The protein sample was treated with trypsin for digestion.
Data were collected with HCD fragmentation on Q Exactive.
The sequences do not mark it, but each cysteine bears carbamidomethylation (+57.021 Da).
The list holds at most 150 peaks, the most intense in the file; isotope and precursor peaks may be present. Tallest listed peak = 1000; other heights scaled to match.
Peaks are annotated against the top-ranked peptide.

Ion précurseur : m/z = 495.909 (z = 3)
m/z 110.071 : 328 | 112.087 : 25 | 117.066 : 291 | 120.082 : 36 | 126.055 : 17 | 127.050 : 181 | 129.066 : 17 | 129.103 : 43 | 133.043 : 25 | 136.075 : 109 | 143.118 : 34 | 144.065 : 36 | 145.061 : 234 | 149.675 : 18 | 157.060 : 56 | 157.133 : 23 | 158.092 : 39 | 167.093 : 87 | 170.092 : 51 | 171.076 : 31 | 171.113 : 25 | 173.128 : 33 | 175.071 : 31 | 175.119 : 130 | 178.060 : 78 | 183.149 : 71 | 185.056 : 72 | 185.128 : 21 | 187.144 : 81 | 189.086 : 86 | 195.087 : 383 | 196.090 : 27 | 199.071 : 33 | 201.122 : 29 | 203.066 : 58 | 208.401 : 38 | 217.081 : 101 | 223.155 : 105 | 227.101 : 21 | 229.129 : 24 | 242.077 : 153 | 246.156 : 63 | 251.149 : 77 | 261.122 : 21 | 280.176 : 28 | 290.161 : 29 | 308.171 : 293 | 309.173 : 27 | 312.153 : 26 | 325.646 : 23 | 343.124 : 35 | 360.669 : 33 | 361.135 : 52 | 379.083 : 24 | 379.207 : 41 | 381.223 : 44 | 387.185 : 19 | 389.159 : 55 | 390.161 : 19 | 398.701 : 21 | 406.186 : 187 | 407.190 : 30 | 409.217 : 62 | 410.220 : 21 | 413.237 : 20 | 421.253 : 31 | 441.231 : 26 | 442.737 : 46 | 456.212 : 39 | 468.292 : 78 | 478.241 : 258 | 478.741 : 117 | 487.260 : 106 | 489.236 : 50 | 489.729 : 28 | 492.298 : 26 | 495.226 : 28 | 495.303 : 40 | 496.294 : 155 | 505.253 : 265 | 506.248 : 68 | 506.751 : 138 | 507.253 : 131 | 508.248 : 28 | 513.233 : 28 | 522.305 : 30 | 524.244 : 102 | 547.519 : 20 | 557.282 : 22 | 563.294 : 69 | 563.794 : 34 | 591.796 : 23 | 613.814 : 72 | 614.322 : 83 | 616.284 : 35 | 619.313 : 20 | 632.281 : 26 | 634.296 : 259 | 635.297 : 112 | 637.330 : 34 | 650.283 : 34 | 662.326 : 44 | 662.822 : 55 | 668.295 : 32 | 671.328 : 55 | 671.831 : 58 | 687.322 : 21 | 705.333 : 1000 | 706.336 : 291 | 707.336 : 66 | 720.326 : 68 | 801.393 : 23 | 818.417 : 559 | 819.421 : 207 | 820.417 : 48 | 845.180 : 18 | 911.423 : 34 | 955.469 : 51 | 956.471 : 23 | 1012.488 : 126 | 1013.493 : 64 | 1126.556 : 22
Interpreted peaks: y6+ (705.333), y7+ (818.417), internal-GH (195.087), imm H (110.071), internal-LGH (308.171), a2+ (117.066), y6+ 13C (706.336), y4+ (505.253), y5+ (634.296), y8++ (478.241), b2+ (145.061), y7+ 13C (819.421), y3+ (406.186), b2-H2O+ (127.050), b3-H2O+ (242.077), y9++ (506.751), y9++ 13C (507.253), y1+ (175.119), y9+ (1012.488), y8++ 13C (478.741), y5+ 13C (635.297), internal-HI-CO (223.155), internal-DT (217.081), internal-GH-CO (167.093), internal-DT-CO (189.086), internal-HI (251.149), y11++ (613.814), internal-SD-H2O (185.056), y10++ (563.294), y6+ 13C2 (707.336), y9+ 13C (1013.493), y2+ (246.156), internal-TLGH (409.217), y12++ 13C (671.831), internal-SD (203.066), y3-NH3+ (389.159), y12++ (671.328), y12-NH3++ (662.822), b4+ (361.135), y8+ (955.469), y12-H2O++ (662.326), internal-GHIA (379.207), y1-NH3+ (158.092), b5-H2O+ (456.212), y5-H2O+ (616.284), b4-H2O+ (343.124), internal-LG-CO (143.118), y10++ 13C (563.794), b7-H2O+ (650.283), internal-DT-H2O (199.071), b7+ (668.295), internal-SD-CO (175.071), internal-LGHI (421.253), y3+ 13C (407.190), b6-H2O+ (513.233), internal-GH 13C (196.090), internal-LGH 13C (309.173), imm R-NH3 (112.087), internal-LG (171.113), imm C(cam) (133.043), y2-NH3+ (229.129), b7-H2O++ (325.646), y7-NH3+ (801.393), internal-IA-CO (157.133), y8+ 13C (956.471), internal-IA (185.128), y6-H2O+ (687.322), internal-TLGH 13C (410.220), internal-IAEV (413.237), y3-NH3+ 13C (390.161), internal-DTLG (387.185)
Interpretation: GSDTLGHIAEVCAR
Reliability: very strong
Other possibilities: none found
Modifications: only the fixed ones
Elemental formula: C60H100N20O22S
Calculated monoisotopic mass: 1484.7042 Da
Share of listed intensity explained: 78%
Precursor neutral mass: 1484.705 Da
Stretches of unproven order: G1-S2